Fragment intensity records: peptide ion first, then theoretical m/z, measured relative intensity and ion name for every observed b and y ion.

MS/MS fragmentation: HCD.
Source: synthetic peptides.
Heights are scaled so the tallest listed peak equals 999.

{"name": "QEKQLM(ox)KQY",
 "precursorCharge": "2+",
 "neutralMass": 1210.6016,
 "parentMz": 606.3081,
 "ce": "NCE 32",
 "Mz": [182.0812, 258.1085, 310.1397, 438.2347, 451.7419, 477.7575, 515.7711, 585.2701, 627.3461, 698.3542, 774.3815, 902.4764, 954.5077],
 "abundance": [434, 413, 760, 630, 999, 304, 608, 391, 282, 348, 304, 413, 456],
 "annotation": ["y1", "b2", "y2", "y3", "b7^2+", "y7^2+", "b8^2+", "y4", "b5", "y5", "b6", "b7", "y7"]}

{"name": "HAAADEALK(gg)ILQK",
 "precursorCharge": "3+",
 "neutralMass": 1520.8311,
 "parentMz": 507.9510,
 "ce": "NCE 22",
 "Mz": [147.1128, 209.1033, 275.1714, 280.1404, 298.1272, 333.6457, 351.1775, 372.2423, 388.2554, 390.1878, 428.7844, 464.3029, 466.2045, 501.3395, 511.2567, 528.8242, 567.7988, 595.2471, 624.3408, 657.3748, 666.2842, 688.3701, 692.8934, 779.3682, 856.5615, 927.5986],
 "abundance": [729, 120, 350, 70, 100, 230, 50, 160, 320, 70, 500, 240, 190, 599, 290, 100, 190, 509, 390, 130, 999, 589, 90, 579, 280, 40],
 "annotation": ["y1", "b2", "y2", "b3", "b6^2+", "b7^2+", "b4", "y5^2+", "y3", "b8^2+", "y6^2+", "y7^2+", "b5", "y4", "b9^2+", "y8^2+", "b10^2+", "b6", "b11^2+", "y11^2+", "b7", "b12^2+", "y12^2+", "b8", "y6", "y7"]}

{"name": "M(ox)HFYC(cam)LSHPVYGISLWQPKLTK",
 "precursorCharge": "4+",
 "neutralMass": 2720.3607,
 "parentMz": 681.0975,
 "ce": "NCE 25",
 "Mz": [147.1128, 285.1016, 450.7687, 543.9836, 546.7231, 586.3923, 644.7837, 714.4509, 717.4112, 754.8261, 764.0733, 811.3682, 813.0961, 815.4718, 854.8842, 900.5302, 911.4262],
 "abundance": [333, 333, 166, 166, 333, 999, 166, 166, 166, 166, 333, 333, 333, 500, 666, 333, 166],
 "annotation": ["y1", "b2", "y7^2+", "y14^3+", "b8^2+", "y5", "b10^2+", "y6", "y12^2+", "b12^2+", "y19^3+", "b13^2+", "y20^3+", "y14^2+", "b14^2+", "y7", "b15^2+"]}

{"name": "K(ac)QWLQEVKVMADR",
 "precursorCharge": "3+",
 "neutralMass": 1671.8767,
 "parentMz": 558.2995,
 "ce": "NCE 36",
 "Mz": [175.1190, 243.1290, 299.1714, 360.1971, 361.1830, 409.7313, 428.2216, 485.2507, 492.2235, 538.2819, 591.2919, 594.8239, 598.3348, 687.8635, 719.3868, 751.8928, 818.4553, 947.4979, 1075.5564, 1188.6405],
 "abundance": [450, 20, 519, 120, 170, 80, 130, 210, 689, 210, 999, 360, 100, 390, 799, 40, 400, 480, 480, 240],
 "annotation": ["y1", "b3^2+", "b2", "y6^2+", "y3", "y7^2+", "b6^2+", "b3", "y4", "y9^2+", "y5", "y10^2+", "b4", "y11^2+", "y6", "y12^2+", "y7", "y8", "y9", "y10"]}

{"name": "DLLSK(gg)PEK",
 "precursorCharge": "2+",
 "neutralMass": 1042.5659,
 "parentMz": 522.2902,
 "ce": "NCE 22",
 "Mz": [147.1128, 229.1183, 342.2024, 351.6927, 373.2082, 408.2347, 429.2344, 464.7767, 615.3461, 671.3723, 702.3781, 815.4622, 897.4677],
 "abundance": [70, 819, 350, 20, 350, 639, 90, 80, 170, 130, 999, 679, 50],
 "annotation": ["y1", "b2", "b3", "y5^2+", "y3", "y6^2+", "b4", "y7^2+", "y4", "b5", "y5", "y6", "b7"]}

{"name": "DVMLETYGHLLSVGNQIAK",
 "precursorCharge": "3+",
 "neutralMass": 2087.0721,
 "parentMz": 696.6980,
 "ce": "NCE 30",
 "Mz": [147.1128, 215.1026, 218.1499, 346.1431, 459.2272, 590.3458, 618.8566, 630.3569, 700.3882, 729.4254, 750.9121, 815.4334, 816.4574, 871.9754, 929.5414, 937.4957, 1042.6255, 1179.6844, 1236.7059],
 "abundance": [170, 999, 210, 500, 60, 60, 110, 400, 120, 180, 440, 799, 609, 679, 470, 719, 200, 60, 130],
 "annotation": ["y1", "b2", "y2", "b3", "b4", "y11^2+", "y12^2+", "y6", "y13^2+", "y7", "y14^2+", "y15^2+", "y8", "y16^2+", "y9", "y17^2+", "y10", "y11", "y12"]}

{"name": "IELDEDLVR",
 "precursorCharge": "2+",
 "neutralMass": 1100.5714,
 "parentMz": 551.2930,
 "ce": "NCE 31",
 "Mz": [175.1190, 243.1339, 274.1874, 356.2180, 387.2714, 430.2296, 471.2449, 494.7509, 502.2984, 631.3409, 746.3679, 859.4520, 988.4946],
 "abundance": [150, 699, 30, 30, 90, 30, 10, 20, 100, 210, 400, 999, 300],
 "annotation": ["y1", "b2", "y2", "b3", "y3", "y7^2+", "b4", "y8^2+", "y4", "y5", "y6", "y7", "y8"]}

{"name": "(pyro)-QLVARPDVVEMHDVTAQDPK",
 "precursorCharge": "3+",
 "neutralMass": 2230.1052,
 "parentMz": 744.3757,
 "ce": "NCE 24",
 "Mz": [147.1128, 244.1656, 359.1925, 505.7487, 551.3300, 571.2690, 635.7902, 659.3359, 679.8479, 734.8586, 737.3614, 758.4043, 763.4097, 786.8956, 837.4194, 840.8985, 862.4781, 872.9380, 873.4312, 936.9673, 961.5466, 994.4807, 1010.4902, 1090.5891, 1221.6296],
 "abundance": [70, 999, 20, 70, 10, 80, 20, 70, 60, 30, 200, 40, 70, 100, 50, 20, 50, 30, 120, 20, 50, 779, 40, 90, 80],
 "annotation": ["y1", "y2", "y3", "y9^2+", "b5", "y10^2+", "y11^2+", "y6", "b12^2+", "y13^2+", "b13^2+", "y7", "b7", "b14^2+", "b15^2+", "y15^2+", "b8", "b16^2+", "y8", "b17^2+", "b9", "b18^2+", "y9", "b10", "b11"]}

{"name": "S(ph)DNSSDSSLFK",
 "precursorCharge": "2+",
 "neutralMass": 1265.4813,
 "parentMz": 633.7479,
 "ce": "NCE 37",
 "Mz": [147.1128, 294.1812, 407.2653, 494.2973, 581.3293, 696.3563, 783.3883, 870.4203, 984.4633],
 "abundance": [629, 999, 210, 220, 529, 400, 629, 759, 110],
 "annotation": ["y1", "y2", "y3", "y4", "y5", "y6", "y7", "y8", "y9"]}

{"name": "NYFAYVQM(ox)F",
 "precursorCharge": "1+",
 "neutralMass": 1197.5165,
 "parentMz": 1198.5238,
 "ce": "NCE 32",
 "Mz": [278.1135, 313.1216, 425.1819, 441.1802, 496.2191, 540.2487, 659.2824, 758.3508],
 "abundance": [529, 549, 999, 270, 829, 120, 220, 80],
 "annotation": ["b2", "y2", "b3", "y3", "b4", "y4", "b5", "b6"]}

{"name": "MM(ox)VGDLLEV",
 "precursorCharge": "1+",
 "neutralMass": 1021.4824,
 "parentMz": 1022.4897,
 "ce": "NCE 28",
 "Mz": [279.0832, 360.2129, 378.1516, 435.1730, 550.2000, 663.2841, 744.4138, 776.3681, 891.4492, 905.4107],
 "abundance": [799, 60, 380, 200, 989, 999, 250, 679, 50, 519],
 "annotation": ["b2", "y3", "b3", "b4", "b5", "b6", "y7", "b7", "y8", "b8"]}

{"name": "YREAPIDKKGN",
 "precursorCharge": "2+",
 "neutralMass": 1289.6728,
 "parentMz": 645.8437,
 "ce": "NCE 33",
 "Mz": [309.1557, 318.1772, 320.1717, 446.2722, 449.2143, 487.2587, 520.2514, 551.3062, 561.2991, 579.8170, 617.3042, 730.3882, 771.4359, 845.4152, 971.5156, 973.5101],
 "abundance": [21, 468, 64, 319, 64, 21, 191, 935, 64, 595, 21, 298, 85, 999, 21, 617],
 "annotation": ["b5^2+", "y3", "b2", "y4", "b3", "b8^2+", "b4", "b9^2+", "y5", "b10^2+", "b5", "b6", "y7", "b7", "y9", "b8"]}